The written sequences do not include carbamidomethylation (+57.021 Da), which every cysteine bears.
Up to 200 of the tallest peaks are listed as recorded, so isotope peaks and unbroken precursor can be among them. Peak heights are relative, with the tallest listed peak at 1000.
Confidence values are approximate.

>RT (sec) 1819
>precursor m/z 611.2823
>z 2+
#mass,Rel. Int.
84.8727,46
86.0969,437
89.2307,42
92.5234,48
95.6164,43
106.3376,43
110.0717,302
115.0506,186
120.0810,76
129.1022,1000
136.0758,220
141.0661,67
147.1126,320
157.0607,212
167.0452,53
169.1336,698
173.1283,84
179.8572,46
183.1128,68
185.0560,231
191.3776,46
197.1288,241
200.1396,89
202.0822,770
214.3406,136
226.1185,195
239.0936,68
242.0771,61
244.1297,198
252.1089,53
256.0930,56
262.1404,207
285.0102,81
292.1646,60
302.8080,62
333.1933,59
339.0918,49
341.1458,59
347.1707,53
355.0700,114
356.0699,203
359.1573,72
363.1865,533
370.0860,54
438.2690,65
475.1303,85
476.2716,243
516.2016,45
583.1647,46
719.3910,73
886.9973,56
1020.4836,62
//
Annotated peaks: 129.1022 -> y1-H2O+; 202.0822 -> b2+; 363.1865 -> y3+; 86.0969 -> Imm-L/I; 147.1126 -> y1+; 476.2716 -> y4+; 185.0560 -> b2-NH3+; 262.1404 -> y2+; 244.1297 -> y2-H2O+; 719.3910 -> y7+; 359.1573 -> int. DGSV; 1020.4836 -> y10+; 256.0930 -> b3-NH3+
Top hit: SNADDGSVITDK (very high)
Formula: C48H80N14O23 | Calculated monoisotopic mass: 1220.5521 Da | Matched intensity: 50% | Species: Saccharomyces cerevisiae | Specificity: one end was not made by the enzyme

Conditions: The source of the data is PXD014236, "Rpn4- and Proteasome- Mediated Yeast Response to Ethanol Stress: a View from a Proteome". Sampled organism(s): Saccharomyces cerevisiae. Baker's yeast strains (wild type, RPN4 deletion, and reduced-proteasome PRE1 promoter mutant) were exposed briefly to ethanol. The proteomes were compared to see how the ubiquitin-proteasome system and Rpn4 shape the ethanol stress response. Conditions of this sample: medium: YPD. Protease for the digest: trypsin. Measured on Q Exactive HF.